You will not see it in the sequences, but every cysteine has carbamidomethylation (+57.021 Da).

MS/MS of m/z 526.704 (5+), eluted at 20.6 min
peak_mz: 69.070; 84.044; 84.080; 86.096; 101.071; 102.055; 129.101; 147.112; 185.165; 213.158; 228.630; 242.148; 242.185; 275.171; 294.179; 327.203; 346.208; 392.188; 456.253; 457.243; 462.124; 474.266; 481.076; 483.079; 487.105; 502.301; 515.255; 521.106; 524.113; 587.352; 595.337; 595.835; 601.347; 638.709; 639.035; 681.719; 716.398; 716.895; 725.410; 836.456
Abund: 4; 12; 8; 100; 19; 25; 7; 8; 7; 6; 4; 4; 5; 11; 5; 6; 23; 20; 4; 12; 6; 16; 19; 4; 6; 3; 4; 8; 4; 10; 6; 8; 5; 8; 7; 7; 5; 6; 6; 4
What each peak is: {"Imm-E-H2O": 84.044, "Imm-K-NH3": 84.080, "Imm-L/I": 86.096, "Imm-Q": 101.071, "Imm-E": 102.055, "y_1-H2O": 129.101, "y_1": 147.112, "a_2": 185.165, "b_2": 213.158, "IQ internal": 242.148, "LK internal": 242.185, "y_3": 275.171, "y_6++": 294.179, "y_4": 346.208, "y_5-NH3": 457.243, "y_5": 474.266, "b_9++": 502.301, "y_6": 587.352, "b_11++": 595.337, "b_11++ iso1": 595.835, "b_17+++": 638.709, "b_18+++": 681.719, "y_7": 716.398}
Proposed peptide: IVLKPVHTDADIEKIQLEIQAGAK
Confidence in the match: 0.90
PTMs: none
Formula: C118H201N31O36
Backbone bonds with an ion: 9 of 23
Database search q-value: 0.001
Measured neutral mass: 2628.484 Da

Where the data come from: Peptides were generated by digestion with trypsin. Tandem mass spectra were obtained by CID.